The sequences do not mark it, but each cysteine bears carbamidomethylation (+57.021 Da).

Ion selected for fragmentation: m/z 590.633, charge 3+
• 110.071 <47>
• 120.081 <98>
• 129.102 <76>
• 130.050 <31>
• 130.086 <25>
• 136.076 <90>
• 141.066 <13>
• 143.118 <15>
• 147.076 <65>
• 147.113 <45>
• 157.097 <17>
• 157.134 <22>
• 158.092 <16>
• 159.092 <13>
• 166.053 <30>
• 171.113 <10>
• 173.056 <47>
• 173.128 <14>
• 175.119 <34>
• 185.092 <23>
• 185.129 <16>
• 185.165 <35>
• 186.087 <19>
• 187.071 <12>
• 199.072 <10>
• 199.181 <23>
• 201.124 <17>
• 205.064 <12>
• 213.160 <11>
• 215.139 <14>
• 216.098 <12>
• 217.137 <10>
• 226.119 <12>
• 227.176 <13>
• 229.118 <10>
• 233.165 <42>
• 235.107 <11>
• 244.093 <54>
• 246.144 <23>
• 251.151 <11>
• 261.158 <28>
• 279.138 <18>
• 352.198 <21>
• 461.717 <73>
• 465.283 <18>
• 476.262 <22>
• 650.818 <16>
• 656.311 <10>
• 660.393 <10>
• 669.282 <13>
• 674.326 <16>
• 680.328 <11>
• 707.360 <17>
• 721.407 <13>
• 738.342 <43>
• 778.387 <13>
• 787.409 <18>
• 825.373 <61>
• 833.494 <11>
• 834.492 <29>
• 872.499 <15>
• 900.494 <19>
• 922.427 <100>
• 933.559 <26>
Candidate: DGAILANAGHFDVEVNK
Estimated confidence: highly likely
Mods: none; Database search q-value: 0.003; Residues whose order the peaks leave open: D1-G2, A6-V15
Annotation: imm H = 110.071, imm F = 120.081, y1-H2O = 129.102, y1-NH3 = 130.086, y1 = 147.113, b2 = 173.056, a3 = 216.098, b3 = 244.093, y2 = 261.158, y12++ = 650.818, y13++ = 707.360

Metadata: Enzyme: trypsin. Precursors were fragmented using HCD; instrument: Orbitrap Exploris 480.